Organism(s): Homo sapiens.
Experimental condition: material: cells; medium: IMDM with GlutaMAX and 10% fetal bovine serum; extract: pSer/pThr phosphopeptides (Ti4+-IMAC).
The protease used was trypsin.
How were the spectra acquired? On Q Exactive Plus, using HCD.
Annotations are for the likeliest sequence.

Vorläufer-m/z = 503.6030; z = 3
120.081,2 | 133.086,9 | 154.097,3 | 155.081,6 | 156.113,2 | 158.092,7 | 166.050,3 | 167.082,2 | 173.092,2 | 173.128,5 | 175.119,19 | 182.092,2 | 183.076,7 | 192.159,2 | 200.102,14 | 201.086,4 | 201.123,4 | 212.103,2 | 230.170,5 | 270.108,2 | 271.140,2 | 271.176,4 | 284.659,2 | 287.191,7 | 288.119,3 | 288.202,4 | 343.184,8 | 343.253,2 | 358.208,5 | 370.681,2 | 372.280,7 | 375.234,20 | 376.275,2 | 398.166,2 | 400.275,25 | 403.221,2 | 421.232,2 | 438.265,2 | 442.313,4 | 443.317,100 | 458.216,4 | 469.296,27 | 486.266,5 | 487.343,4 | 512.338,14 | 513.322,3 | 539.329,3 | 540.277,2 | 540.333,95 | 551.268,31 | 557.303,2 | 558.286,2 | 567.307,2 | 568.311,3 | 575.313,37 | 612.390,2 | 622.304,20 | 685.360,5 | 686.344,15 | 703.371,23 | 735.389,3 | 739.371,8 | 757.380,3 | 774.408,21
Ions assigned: y1 (175.119), y2 (288.202), y3 (375.234), y5 (575.313), y6 (703.371), y7 (774.408), b1 (287.191), b2 (400.275), b3 (551.268), b4 (622.304), b5 (735.389), y1-17 (158.092), y2-17 (271.176), y3-17 (358.208), y4-18 (486.266), y5-18 (557.303), y5-17 (558.286), y6-18 (685.360), y6-17 (686.344), y6-18^2 (343.184), y7-17 (757.380), a2 (372.280), internal AE-28 (173.092), internal SL-28 (173.128), internal AE-18 (183.076), internal AQ (200.102), internal AE (201.086), internal SL (201.123), internal AES-18 (270.108), internal AQA (271.140), internal AES (288.119), cleaved tag (230.170)
Plausible peptides:
1. (tmt)-GLC(triox)AIAQAESLR (90%)
PTMs: a TMT 6/10/11-plex tag on the N-terminus and trioxidation on C3
Elemental formula: C59[13C]4H110N17[15N]O22S
Calculated monoisotopic mass: 1507.7867 Da
Error: +0.3 ppm
Bond coverage: 10 of 11
Protein match: Small ribosomal subunit protein uS3 (RPS3, P23396)
Protein positions: 95-106
Observed mass: 1507.787 Da
Order not shown by the fragments: A8-E9